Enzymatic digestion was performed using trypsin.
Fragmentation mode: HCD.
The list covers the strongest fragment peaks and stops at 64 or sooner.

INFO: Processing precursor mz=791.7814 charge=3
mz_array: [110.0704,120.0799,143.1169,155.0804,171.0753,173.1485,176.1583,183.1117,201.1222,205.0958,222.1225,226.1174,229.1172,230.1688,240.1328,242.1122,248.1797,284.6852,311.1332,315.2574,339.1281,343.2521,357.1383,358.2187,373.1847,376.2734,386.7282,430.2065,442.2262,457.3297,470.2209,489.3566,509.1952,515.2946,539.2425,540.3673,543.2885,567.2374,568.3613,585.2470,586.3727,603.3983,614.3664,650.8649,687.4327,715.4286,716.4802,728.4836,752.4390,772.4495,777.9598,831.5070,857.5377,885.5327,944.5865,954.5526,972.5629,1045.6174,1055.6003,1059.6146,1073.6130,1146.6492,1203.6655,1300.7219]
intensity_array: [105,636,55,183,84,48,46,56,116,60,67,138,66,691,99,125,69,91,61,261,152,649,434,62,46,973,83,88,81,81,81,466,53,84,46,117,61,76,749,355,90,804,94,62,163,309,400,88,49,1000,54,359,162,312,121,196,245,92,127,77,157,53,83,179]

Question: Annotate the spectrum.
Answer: 376.2734 [y1] | 489.3566 [y2] | 603.3983 [y3] | 716.4802 [y4] | 831.5070 [y5] | 944.5865 [y6] | 1059.6146 [y7] | 1146.6492 [y8] | 1203.6655 [y9] | 1300.7219 [y10] | 650.8649 [y10^2] | 343.2521 [b1] | 568.3613 [b3] | 715.4286 [b4] | 772.4495 [b5] | 885.5327 [b6] | 972.5629 [b7] | 1073.6130 [b8] | 586.3727 [y3-17] | 954.5526 [b7-18] | 1055.6003 [b8-18] | 315.2574 [a1] | 540.3673 [a3] | 687.4327 [a4] | 857.5377 [a6] | 1045.6174 [a8] | 155.0804 [PG internal] | 183.1117 [IS-18 internal] | 201.1222 [IS internal] | 205.0958 [FG internal] | 226.1174 [PQ internal] | 229.1172 [DL internal] | 242.1122 [PGS internal] | 357.1383 [PGSD internal] | 373.1847 [PQF internal] | 430.2065 [PQFG internal] | 470.2209 [PGSDL internal] | 543.2885 [PQFGI internal] | 585.2470 [PGSDLD internal] | 120.0799 [F immonium] | 230.1688 [cleaved tag]

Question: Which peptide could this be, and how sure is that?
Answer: (+229.16)-LPQFGISTPGSDLDINIK(+229.16)
Match probability: 0.99

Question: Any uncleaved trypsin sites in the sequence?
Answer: No missed sites.

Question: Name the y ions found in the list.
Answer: y1, y2, y3, y4, y5, y6, y7, y8, y9 and y10.

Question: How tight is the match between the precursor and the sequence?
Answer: The calculated m/z equals 791.7858; accordingly, the error equals -5.6 ppm.

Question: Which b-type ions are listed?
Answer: b1, b3, b4, b5, b6, b7 and b8.